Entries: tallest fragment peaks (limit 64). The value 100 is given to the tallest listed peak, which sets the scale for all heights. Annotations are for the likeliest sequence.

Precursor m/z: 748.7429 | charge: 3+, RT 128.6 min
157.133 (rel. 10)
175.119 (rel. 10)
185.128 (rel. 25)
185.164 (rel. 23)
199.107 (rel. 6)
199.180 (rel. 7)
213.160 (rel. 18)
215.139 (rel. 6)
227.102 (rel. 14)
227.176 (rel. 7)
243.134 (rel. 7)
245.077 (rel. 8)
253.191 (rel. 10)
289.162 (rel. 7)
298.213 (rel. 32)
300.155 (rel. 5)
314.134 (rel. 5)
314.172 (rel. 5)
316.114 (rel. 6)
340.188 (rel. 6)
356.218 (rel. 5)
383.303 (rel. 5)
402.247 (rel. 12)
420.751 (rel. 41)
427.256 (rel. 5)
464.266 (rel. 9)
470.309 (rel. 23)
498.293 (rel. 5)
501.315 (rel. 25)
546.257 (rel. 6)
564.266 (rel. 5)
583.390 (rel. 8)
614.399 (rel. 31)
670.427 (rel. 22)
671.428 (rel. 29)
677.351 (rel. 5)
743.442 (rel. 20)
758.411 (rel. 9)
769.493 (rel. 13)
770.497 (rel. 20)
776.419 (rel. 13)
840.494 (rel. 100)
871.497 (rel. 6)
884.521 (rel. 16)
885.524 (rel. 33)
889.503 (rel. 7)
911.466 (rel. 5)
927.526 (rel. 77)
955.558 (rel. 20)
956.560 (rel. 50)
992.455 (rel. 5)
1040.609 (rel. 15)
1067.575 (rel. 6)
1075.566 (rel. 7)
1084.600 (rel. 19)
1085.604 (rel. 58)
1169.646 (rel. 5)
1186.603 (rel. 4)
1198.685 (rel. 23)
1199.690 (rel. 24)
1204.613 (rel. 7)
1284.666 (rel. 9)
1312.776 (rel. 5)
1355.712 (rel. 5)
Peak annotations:
| m/z | ion |
|---|---|
| 175.119 | y1 +R |
| 289.162 | y2 +N |
| 402.247 | y3 +I |
| 501.315 | y4 +V |
| 614.399 | y5 +I |
| 743.442 | y6 +E |
| 840.494 | y7 +P |
| 420.751 | y7++ |
| 927.526 | y8 +S |
| 464.266 | y8++ |
| 1040.609 | y9 +I |
| 1169.646 | y10 +E |
| 1284.666 | y11 +D |
| 1355.712 | y12 +A |
| 213.160 | b2 +LV |
| 776.419 | b7 |
| 889.503 | b8 +L |
| 1075.566 | b10 +AD |
| 1204.613 | b11 +E |
| 758.411 | b7-H2O |
| 871.497 | b8-H2O |
| 1186.603 | b11-H2O |
| 185.164 | a2 |
| 199.107 | int. PE-CO |
| 215.139 | int. LT |
| 227.102 | int. PE |
| 243.134 | int. EI |
| 245.077 | int. DE |
| 300.155 | int. DAL |
| 314.134 | int. SPE |
| 316.114 | int. ADE |
| 340.188 | int. PEI |
Likeliest peptide: LVLTYDALADEISPEIVINR (confidence 99%)
Molecular formula: C101H166N24O33 | Calculated mass: 2243.2049 Da | Intensity explained: 51% | Organism: Mycobacterium tuberculosis | Measured neutral mass: 2243.207 Da
Probably mixed in: LALLEADVSLPVVR (2+, m/z 747.95): b2 185.128, b3 298.213, y4 470.309, y5 583.390, y6 670.427, y7 769.493, y8 884.521, y9 955.558, y10 1084.600

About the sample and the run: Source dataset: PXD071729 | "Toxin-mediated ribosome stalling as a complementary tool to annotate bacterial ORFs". This sample is of Mycobacterium tuberculosis H37Rv origin. The protease here was trypsin. What were the spectra measured on? Orbitrap Eclipse.